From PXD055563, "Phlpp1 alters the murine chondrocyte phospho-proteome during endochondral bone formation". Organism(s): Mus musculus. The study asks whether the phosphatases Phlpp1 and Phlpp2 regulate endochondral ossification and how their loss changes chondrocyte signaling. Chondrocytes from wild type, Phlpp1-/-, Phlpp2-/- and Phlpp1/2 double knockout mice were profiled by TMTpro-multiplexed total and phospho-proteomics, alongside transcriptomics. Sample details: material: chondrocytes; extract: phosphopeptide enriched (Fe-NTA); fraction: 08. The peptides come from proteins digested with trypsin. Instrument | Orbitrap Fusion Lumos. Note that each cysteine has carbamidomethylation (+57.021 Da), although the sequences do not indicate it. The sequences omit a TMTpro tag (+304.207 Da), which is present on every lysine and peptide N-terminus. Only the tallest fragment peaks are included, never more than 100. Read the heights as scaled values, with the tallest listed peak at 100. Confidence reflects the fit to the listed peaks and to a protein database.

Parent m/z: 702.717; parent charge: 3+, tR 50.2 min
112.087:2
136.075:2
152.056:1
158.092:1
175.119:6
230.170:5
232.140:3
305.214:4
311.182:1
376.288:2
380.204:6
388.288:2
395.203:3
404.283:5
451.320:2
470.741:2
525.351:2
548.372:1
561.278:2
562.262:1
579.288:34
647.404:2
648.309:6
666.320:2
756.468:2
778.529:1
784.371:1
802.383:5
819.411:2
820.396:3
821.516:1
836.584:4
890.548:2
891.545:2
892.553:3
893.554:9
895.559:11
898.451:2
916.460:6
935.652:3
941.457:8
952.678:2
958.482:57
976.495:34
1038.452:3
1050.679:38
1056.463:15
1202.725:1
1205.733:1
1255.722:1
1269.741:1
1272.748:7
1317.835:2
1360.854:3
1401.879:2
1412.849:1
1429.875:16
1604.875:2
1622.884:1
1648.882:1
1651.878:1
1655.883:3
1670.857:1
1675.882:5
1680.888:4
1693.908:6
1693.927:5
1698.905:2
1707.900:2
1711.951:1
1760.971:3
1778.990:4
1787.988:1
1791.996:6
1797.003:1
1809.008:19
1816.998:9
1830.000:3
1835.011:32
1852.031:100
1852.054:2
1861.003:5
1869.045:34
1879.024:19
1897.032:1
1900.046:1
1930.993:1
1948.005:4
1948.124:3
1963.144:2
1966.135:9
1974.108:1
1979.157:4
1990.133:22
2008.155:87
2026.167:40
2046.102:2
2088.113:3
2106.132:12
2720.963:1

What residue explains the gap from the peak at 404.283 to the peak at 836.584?
The step is 432.301; lysine (K) with a TMTpro tag has residue mass 432.302 and matches it.

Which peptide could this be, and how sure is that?
- VKVDGPRS[Phospho]PSYGR	99%

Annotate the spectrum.
112.087: imm(R-NH3)
136.075: imm(Y)
158.092: y(1)-NH3
175.119: y(1)
232.140: y(2)
305.214: tag ion
311.182: GPR internal
376.288: a(1)
395.203: y(3)
404.283: b(1)
561.278: y(5)-H2O
562.262: y(5)-NH3
579.288: y(5)
647.404: KVD internal
648.309: y(6)-H3PO4
836.584: b(2)
935.652: b(3)
958.482: y(9)-H3PO4
1038.452: y(9)-H2O
1050.679: b(4)
1056.463: y(9)
1360.854: b(7)
1429.875: b(8)-H3PO4
1604.875: y(12)-H3PO4
1693.927: b(10)-H2O
1711.951: b(10)
2106.132: parent